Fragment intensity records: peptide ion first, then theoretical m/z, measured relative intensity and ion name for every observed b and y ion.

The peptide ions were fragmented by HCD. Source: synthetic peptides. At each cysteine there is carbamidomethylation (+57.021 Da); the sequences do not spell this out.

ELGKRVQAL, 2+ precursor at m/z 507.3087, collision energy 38
    132.102,190 y1
    203.139,120 y2
    243.134,50 b2
    357.735,20 y6^2+
    386.245,100 y7^2+
    406.243,20 b7^2+
    441.761,90 b8^2+
    442.787,110 y8^2+
    584.352,50 b5
    586.367,160 y5
    683.420,30 b6
    714.462,90 y6
    771.484,999 y7
    811.478,50 b7
    882.516,40 b8
    884.568,60 y8

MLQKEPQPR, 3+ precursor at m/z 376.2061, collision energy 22
    175.119,11 y1
    245.132,166 b2
    249.145,100 y4^2+
    272.172,200 y2
    315.668,22 b5^2+
    364.194,11 b6^2+
    373.190,22 b3
    377.714,200 y6^2+
    400.230,22 y3
    428.223,11 b7^2+
    441.743,433 y7^2+
    497.283,422 y4
    498.285,999 y8^2+
    626.326,155 y5
    630.328,22 b5
    754.421,122 y6

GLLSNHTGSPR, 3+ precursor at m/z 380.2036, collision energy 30
    171.113,280 b2
    175.119,180 y1
    272.172,110 y2
    327.670,460 y6^2+
    359.204,60 y3
    384.691,210 y7^2+
    416.225,619 y4
    428.207,649 y8^2+
    484.749,629 y9^2+
    517.273,999 y5
    654.332,320 y6
    768.375,130 y7
    855.407,80 y8

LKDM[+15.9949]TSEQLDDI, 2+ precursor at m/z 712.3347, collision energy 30
    132.102,300 y1
    247.129,999 y2
    362.156,220 y3
    504.249,230 b4
    605.296,220 b5
    646.787,150 b11^2+
    821.371,340 b7
    949.430,789 b8
    1062.514,280 b9
    1177.541,250 b10
    1292.568,210 b11

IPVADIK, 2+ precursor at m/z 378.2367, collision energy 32
    147.113,430 y1
    211.144,80 b2
    260.197,999 y2
    310.213,10 b3
    321.695,320 y6^2+
    375.224,110 y3
    446.261,380 y4
    496.277,110 b5
    545.329,370 y5
    642.382,380 y6